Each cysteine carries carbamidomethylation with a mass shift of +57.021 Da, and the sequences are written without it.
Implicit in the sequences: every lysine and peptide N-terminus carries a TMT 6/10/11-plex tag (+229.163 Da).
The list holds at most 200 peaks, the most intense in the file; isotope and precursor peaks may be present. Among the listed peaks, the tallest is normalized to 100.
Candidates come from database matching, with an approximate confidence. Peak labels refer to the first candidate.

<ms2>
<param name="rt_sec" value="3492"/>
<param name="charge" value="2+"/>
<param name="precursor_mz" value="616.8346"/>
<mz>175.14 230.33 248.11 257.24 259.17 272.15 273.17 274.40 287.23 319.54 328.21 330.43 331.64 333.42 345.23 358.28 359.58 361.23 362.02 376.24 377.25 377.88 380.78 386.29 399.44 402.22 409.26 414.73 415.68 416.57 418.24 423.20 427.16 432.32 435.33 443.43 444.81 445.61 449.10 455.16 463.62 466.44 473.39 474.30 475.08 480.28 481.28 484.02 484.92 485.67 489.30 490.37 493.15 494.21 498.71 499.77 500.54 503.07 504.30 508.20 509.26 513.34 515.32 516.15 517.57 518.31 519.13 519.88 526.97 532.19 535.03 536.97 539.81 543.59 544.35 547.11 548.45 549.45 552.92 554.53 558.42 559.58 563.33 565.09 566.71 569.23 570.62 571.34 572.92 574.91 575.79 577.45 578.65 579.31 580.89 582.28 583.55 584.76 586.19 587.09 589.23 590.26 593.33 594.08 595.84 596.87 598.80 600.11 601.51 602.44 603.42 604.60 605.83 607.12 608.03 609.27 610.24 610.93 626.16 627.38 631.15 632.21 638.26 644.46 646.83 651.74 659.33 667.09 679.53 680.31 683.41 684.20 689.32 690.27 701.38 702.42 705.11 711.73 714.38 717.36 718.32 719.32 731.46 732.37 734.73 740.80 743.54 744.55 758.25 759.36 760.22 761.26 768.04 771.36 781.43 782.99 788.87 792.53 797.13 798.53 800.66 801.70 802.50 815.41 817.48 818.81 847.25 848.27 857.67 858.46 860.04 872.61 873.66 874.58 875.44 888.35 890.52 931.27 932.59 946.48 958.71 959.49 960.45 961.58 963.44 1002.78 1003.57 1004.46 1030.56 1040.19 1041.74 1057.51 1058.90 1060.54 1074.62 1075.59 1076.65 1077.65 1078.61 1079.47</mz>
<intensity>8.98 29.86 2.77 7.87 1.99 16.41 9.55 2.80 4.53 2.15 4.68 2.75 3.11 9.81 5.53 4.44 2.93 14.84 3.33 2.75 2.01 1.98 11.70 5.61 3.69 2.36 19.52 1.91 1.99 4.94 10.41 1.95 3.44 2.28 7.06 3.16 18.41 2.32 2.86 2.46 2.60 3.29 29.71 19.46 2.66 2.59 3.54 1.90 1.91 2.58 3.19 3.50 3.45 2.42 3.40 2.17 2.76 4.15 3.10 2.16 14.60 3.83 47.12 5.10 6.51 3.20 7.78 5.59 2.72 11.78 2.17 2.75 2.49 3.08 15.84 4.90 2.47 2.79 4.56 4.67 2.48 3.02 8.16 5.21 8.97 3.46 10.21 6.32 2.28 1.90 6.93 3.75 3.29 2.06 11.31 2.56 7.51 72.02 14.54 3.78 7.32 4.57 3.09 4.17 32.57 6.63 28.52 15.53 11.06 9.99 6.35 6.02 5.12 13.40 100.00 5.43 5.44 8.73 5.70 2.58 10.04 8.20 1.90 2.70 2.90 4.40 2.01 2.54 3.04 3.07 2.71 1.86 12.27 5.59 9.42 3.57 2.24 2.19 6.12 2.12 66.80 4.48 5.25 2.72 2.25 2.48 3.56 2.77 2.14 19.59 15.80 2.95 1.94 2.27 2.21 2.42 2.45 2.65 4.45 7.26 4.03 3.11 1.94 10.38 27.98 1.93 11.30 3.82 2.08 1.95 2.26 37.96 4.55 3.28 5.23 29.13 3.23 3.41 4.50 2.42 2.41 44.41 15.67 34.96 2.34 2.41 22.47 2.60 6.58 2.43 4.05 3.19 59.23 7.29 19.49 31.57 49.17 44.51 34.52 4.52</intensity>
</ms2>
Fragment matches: 608.03 p-H2O++; 718.32 b5; 515.32 y5; 959.49 b8; 872.61 y9; 888.35 b7; 817.48 b6; 960.45 b8 isotope; 361.23 b1; 532.19 b3; 418.24 b2; 815.41 y8; 333.42 a1; 701.38 y7; 175.14 y1; 589.23 b4; 571.34 b4-H2O; 345.23 y3; 516.15 y5 isotope; 873.66 y9 isotope; 719.32 b5 isotope; 702.42 y7 isotope
Best candidate: MGNGEVAAVR
Posterior probability: 99%
Competing matches: n/a
Modifications: only the fixed ones
Molecular formula: C48[13C]4H90N15[15N]O16S
Theoretical neutral mass: 1231.6546 Da
Error: +0.0 ppm
Bonds covered: 9 of 9
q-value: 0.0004
From protein: Uncharacterized protein (PAPYR_5160, A0ABQ8UQA3)
Protein positions: 72-81
Residues whose order the peaks leave open: none

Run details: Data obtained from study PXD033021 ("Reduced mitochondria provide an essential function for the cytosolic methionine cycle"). The sample originates from Paratrimastix pyriformis. The sample: material: cells; tmt channels: differential centrifugation subcellular fractions (LOPIT). The peptides come from proteins digested with trypsin. MS/MS on Orbitrap Fusion, fragmentation by CID. Fragment masses are of low resolution, good to about 0.5 m/z.